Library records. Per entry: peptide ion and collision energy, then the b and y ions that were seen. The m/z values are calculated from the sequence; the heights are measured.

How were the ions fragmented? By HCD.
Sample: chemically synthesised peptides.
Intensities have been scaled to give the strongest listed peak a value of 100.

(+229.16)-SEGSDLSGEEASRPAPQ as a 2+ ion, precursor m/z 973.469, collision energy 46
147.076 24 y1+
244.129 100 y2+
315.166 7 y3+
317.202 26 b1+
412.219 9 y4+
446.245 20 b2+
503.266 9 b3+
568.320 3 y5+
590.298 8 b4+
705.325 63 b5+
726.389 7 y7+
818.409 13 b6+
855.432 5 y8+
905.441 8 b7+
962.463 7 b8+
1091.505 7 b9+
1128.528 3 y11+
1220.548 6 b10+
1241.612 6 y12+

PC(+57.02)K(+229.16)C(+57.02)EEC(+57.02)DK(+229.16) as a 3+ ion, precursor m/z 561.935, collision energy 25
258.091 31 b2+
308.178 30 b3++
376.276 52 y1+
388.193 32 b4++
452.715 59 b5++
491.303 47 y2+
517.236 100 b6++
597.251 12 b7++
615.349 17 b3+
651.333 90 y3+
713.857 40 y7++
780.376 68 y4+
793.872 38 y8++
909.419 17 y5+
1069.449 15 y6+

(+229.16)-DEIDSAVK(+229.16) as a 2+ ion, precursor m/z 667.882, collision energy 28
345.197 42 b1+
376.276 75 y1+
474.240 48 b2+
475.344 21 y2+
546.381 12 y3+
587.324 25 b3+
633.413 100 y4+
702.351 92 b4+
748.440 20 y5+
789.383 9 b5+
860.420 12 b6+
959.488 15 b7+
990.567 10 y7+

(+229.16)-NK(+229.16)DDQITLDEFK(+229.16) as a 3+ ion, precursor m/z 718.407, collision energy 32
344.213 2 b1+
351.239 2 b2++
376.276 14 y1+
408.753 30 b3++
466.266 100 b4++
523.344 19 y2+
530.295 42 b5++
586.837 35 b6++
637.361 30 b7++
652.387 23 y3+
693.903 13 b8++
751.417 32 b9++
767.414 26 y4+
815.938 11 b10++
880.498 13 y5+
889.472 3 b11++
905.504 2 y11++
931.525 3 b4+
981.545 18 y6+
1059.583 3 b5+
1094.630 3 y7+
1172.668 2 b6+
1222.688 9 y8+
1337.715 3 y9+

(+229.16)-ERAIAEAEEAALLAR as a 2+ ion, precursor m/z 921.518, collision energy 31
175.119 62 y1+
246.156 8 y2+
359.213 4 b1+
359.240 3 y3+
515.314 17 b2+
543.361 3 y5+
550.301 3 b8++
586.351 8 b3+
614.398 35 y6+
614.822 15 b9++
650.341 38 b10++
685.859 90 b11++
742.415 100 y14++
743.441 23 y7+
770.472 4 b5+
798.943 25 b13++
834.462 17 b14++
872.484 4 y8+
899.515 23 b6+
943.521 26 y9+
970.552 3 b7+
1072.563 6 y10+
1099.594 11 b8+
1143.600 8 y11+
1228.637 14 b9+
1256.684 6 y12+
1327.722 12 y13+
1667.917 6 b14+